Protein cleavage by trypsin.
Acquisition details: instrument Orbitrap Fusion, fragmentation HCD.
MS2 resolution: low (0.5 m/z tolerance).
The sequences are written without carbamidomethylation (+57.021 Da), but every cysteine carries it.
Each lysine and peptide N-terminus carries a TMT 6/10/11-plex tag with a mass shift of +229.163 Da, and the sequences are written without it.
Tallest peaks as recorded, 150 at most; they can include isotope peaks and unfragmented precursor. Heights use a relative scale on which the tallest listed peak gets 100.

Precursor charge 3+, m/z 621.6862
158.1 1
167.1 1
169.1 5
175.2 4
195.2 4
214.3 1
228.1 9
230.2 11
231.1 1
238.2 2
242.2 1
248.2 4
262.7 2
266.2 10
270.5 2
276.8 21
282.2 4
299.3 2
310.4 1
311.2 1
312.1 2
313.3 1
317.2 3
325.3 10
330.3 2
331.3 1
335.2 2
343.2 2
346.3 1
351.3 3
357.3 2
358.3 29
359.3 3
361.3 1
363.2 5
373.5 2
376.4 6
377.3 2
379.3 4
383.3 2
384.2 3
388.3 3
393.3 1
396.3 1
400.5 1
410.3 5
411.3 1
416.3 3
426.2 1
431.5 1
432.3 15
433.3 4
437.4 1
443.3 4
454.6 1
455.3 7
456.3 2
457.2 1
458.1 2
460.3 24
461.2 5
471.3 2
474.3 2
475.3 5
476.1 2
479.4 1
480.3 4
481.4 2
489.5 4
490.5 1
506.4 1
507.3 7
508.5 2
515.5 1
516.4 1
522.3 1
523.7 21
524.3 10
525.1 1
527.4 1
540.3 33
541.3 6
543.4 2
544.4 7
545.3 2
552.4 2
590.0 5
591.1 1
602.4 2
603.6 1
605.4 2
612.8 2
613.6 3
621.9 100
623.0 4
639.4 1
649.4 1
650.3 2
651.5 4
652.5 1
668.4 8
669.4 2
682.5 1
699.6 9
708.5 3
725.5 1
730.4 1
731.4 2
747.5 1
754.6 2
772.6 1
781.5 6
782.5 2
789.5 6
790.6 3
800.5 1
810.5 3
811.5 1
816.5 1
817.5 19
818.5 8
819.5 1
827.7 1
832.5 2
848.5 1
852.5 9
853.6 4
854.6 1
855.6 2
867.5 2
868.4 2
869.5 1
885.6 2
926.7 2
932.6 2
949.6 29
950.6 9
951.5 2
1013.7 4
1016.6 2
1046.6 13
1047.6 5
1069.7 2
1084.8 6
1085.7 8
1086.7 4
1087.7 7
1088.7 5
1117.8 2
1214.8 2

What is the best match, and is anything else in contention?
QPPPPAPPALQPPNGR
Conf.: very high

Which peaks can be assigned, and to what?
175.2 y_1; 276.8 b_3++; 330.3 a_1; 346.3 y_3; 358.3 b_1; 359.3 b_1 M+1; 443.3 y_4; 455.3 b_2; 456.3 b_2 M+1; 475.3 y_9++; 523.7 y_10++; 540.3 y_5; 541.3 y_5 M+1; 552.4 b_3; 649.4 b_4; 668.4 y_6; 669.4 y_6 M+1; 781.5 y_7; 782.5 y_7 M+1; 789.5 a_6; 800.5 b_6-NH3; 817.5 b_6; 818.5 b_6 M+1; 852.5 y_8; 853.6 y_8 M+1; 949.6 y_9; 950.6 y_9 M+1; 1046.6 y_10; 1047.6 y_10 M+1; 1117.8 y_11

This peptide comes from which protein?
Zinc finger and BTB domain-containing protein 10 (ZBTB10, Q96DT7), residues 46 to 61.

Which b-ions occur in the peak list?
b1, b2, b3, b4 and b6.